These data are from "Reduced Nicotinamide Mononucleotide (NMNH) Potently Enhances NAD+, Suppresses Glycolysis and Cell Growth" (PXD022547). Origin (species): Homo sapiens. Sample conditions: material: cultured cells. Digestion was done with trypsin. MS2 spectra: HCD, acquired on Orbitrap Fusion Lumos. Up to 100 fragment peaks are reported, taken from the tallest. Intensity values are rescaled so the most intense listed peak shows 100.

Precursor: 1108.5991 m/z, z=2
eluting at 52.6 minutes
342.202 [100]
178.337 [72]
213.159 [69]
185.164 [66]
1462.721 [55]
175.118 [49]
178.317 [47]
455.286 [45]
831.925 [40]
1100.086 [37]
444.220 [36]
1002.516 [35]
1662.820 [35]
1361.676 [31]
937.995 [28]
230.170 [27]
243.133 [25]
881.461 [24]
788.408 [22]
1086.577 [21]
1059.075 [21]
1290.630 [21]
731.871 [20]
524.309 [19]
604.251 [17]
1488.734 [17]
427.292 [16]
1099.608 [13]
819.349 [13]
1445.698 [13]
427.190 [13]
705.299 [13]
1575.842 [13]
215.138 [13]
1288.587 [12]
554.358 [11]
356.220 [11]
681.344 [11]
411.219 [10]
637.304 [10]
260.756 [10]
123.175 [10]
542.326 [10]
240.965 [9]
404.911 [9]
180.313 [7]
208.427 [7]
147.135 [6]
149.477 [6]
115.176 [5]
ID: VLELVSITANK(+229.16)NTC(+57.02)PGDR - 0.99
Chemical formula: C91[13C]4H163N26[15N]O31S
Monoisotopic mass: 2215.1834 Da
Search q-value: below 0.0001
From protein: Serine hydroxymethyltransferase, mitochondrial (SHMT2, P34897)
Precursor neutral mass: 2215.184 Da
Order not shown by the fragments: N10-K11, P15-D17
Peaks accounted for: 175.118: y1, 185.164: a2, 213.159: b2, 215.138: IT internal, 230.170: intact tag, 243.133: LE internal, 342.202: b3, 356.220: LEL internal, 427.190: y4-NH3, 427.292: a4, 444.220: y4, 455.286: b4, 554.358: b5, 604.251: y5, 637.304: y9-NH3++, 681.344: y10++, 705.299: y6, 731.871: y11++, 788.408: y12++, 819.349: y7, 831.925: y13++, 881.461: y14++, 937.995: y15++, 1002.516: y16++, 1059.075: y17++, 1099.608: p-H2O++, 1100.086: p-NH3++, 1290.630: y9, 1361.676: y10, 1445.698: y11-NH3, 1462.721: y11, 1662.820: y13